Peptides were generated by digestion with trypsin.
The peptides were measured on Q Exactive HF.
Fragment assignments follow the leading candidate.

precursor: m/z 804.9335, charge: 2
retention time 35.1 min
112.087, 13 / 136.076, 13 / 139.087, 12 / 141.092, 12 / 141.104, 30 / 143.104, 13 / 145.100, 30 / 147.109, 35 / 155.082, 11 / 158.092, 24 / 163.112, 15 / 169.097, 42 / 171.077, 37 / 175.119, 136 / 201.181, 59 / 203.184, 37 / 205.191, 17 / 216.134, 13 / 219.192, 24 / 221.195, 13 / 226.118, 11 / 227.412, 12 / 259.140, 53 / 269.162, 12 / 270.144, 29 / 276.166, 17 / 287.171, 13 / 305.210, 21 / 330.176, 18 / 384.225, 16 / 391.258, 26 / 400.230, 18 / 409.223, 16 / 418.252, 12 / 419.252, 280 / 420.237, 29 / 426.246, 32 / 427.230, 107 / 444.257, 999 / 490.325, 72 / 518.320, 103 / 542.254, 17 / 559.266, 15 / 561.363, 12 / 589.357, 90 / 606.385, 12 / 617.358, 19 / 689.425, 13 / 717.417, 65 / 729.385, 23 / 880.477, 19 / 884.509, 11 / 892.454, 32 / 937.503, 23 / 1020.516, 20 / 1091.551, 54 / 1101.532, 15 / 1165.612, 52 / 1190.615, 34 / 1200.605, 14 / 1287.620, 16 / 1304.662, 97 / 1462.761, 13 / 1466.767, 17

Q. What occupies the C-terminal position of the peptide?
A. Arginine [R].

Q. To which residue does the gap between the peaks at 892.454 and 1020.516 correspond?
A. Gap 128.062: glutamine (Q), residue mass 128.059.

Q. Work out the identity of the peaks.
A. 112.087 R-NH3 immonium, 136.076 Y immonium, 158.092 y1-NH3, 169.097 int. PA, 175.119 y1, 259.140 y2-NH3, 270.144 int. PAT, 276.166 y2, 305.210 tag ion, 330.176 y3-NH3, 391.258 a1, 419.252 b1, 426.246 y4-H2O, 427.230 y4-NH3, 444.257 y4, 490.325 a2, 518.320 b2, 542.254 y5-NH3, 561.363 a3, 589.357 b3, 689.425 a4, 717.417 b4, 729.385 y7, 880.477 b5, 892.454 y8, 937.503 b6, 1020.516 y9, 1091.551 y10, 1165.612 b8, 1190.615 y11

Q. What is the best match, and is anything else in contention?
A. [+304.2054]-NVAQYGLDPATR
Assignment confidence: 0.99
Next best: none close

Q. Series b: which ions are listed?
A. b1, b2, b3, b4, b5, b6 and b8.

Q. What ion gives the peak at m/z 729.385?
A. Peak at m/z 729.385, assigned y7: the last 7 residues (GLDPATR), charge 1+.